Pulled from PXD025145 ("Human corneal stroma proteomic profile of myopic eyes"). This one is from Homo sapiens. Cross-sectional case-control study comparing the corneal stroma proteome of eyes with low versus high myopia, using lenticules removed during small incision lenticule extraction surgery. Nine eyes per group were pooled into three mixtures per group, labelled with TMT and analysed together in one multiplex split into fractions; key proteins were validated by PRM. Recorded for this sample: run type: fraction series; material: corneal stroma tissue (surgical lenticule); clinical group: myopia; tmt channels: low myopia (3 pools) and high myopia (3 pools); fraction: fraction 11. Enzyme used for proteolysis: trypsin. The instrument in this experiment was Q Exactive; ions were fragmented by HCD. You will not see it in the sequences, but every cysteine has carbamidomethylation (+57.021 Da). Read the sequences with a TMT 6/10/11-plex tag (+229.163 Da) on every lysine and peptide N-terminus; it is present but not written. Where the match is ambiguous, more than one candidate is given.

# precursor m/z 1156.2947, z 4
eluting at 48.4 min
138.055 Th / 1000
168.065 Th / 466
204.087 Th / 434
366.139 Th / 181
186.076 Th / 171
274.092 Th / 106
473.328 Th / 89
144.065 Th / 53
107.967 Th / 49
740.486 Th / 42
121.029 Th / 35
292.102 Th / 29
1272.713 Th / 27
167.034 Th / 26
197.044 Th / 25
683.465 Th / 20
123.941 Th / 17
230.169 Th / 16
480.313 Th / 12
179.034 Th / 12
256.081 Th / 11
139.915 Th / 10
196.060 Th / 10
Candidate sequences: no peptide assigned